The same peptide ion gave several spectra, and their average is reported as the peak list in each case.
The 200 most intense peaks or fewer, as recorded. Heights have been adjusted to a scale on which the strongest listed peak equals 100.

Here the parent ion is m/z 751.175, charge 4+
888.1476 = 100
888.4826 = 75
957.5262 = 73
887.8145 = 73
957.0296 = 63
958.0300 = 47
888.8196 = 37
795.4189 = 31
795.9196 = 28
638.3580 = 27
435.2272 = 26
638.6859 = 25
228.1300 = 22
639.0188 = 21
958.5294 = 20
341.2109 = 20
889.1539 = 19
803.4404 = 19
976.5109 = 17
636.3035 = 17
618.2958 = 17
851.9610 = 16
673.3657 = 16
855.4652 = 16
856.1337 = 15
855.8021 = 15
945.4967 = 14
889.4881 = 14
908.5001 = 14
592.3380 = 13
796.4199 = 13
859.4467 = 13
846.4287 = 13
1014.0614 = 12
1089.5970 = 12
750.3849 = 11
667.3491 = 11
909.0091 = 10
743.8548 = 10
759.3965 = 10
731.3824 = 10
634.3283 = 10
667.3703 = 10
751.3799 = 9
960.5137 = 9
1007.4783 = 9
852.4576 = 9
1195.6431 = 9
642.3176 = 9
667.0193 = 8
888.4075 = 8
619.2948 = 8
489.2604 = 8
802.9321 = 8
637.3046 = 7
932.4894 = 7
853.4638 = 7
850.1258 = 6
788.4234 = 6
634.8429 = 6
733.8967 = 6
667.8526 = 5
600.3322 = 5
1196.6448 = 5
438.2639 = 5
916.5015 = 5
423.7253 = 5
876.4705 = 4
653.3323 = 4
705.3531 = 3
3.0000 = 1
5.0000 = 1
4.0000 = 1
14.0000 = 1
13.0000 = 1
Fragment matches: 228.1300 b2, 341.2109 b3, 423.7253 y7 2+, 435.2272 y3, 438.2639 b4, 592.3380 b6, 636.3035 int. PPGPWT, 637.3046 int. PPGPWT isotope, 638.3580 y17 3+, 638.6859 y17 3+ isotope, 639.0188 y17 3+ 2nd isotope, 759.3965 y6, 795.4189 y14 2+, 795.9196 y14 2+ isotope, 796.4199 y14 2+ 2nd isotope, 846.4287 y7, 851.9610 y15 2+, 852.4576 y15 2+ isotope, 855.4652 y23 3+, 855.8021 y23 3+ isotope, 856.1337 y23 3+ 2nd isotope, 887.8145 y24 3+, 888.1476 y24 3+ isotope, 888.4826 y24 3+ 2nd isotope, 888.8196 y24 3+ 3rd isotope, 908.5001 y16 2+, 909.0091 y16 2+ isotope, 945.4967 y8, 957.0296 y17 2+, 957.5262 y17 2+ isotope, 958.0300 y17 2+ 2nd isotope, 958.5294 y17 2+ 3rd isotope, 976.5109 b9, 1089.5970 b10, 1195.6431 y10, 1196.6448 y10 isotope
First choice: LNLPPGPWTLPLIGSIHHIVSNPLPYR
Probability: 0.99
PTMs: none
Intensity explained: 75%
Source protein: Zealexin A1 synthase (CYP71Z18, B4FVP3)
Position in protein: 30-56
Organism: Zea mays
Stretches of unproven order: L1-N2, P5-G6, P7-T9, G14-H17, H18-I19, N22-L24, P25-R27

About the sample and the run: Organism: Zea mays. Precursor fragmentation: CID.